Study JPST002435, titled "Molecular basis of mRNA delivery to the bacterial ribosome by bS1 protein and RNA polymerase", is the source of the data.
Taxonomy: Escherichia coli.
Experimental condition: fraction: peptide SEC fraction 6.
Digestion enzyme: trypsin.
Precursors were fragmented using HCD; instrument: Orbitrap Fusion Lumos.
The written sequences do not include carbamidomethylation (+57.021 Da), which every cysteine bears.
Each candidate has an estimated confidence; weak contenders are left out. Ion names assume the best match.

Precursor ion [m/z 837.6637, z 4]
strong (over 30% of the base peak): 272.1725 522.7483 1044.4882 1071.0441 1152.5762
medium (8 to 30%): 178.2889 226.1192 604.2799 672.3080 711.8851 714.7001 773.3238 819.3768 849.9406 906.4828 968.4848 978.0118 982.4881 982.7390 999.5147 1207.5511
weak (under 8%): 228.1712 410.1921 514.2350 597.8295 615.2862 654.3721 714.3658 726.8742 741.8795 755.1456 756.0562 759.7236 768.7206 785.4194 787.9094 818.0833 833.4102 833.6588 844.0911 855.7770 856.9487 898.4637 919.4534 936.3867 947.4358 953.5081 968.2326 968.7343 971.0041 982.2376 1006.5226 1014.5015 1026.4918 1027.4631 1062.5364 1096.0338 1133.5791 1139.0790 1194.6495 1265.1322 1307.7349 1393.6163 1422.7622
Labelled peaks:
internal PQ	226.1192
b2	228.1712
y2	272.1725
y7²⁺	410.1921
y9-NH3²⁺	514.2350
y9²⁺	522.7483
b11²⁺	597.8295
y10²⁺	604.2799
y5	615.2862
b12²⁺	654.3721
y6	672.3080
b13²⁺	711.8851
b19³⁺	714.3658
b19³⁺ 13C	714.7001
b20³⁺	768.7206
b14²⁺	785.4194
y7	819.3768
prec-NH3⁴⁺	833.4102
prec-NH3⁴⁺ 13C	833.6588
b15²⁺	849.9406
b16²⁺	906.4828
y8	947.4358
b8	953.5081
b17²⁺	978.0118
b18²⁺	1006.5226
y9-NH3	1027.4631
y9	1044.4882
b19-NH3²⁺	1062.5364
b19²⁺	1071.0441
b20²⁺	1152.5762
b11	1194.6495
y10	1207.5511
b22²⁺	1265.1322
b12	1307.7349
y12	1393.6163
b13	1422.7622
First choice: VKPIRDEDGLAIDFEIE(+14.02)GEYPQFGNNDPR (80%); alternatively VKPIRDEDGLAIDFEIEGE(+14.02)YPQFGNNDPR (5%)
These differ only in where the modification sits.
Protein match: Formate acetyltransferase 1 (pflB, P09373) | Position in protein: 545-573 | Measured neutral mass: 3346.626 Da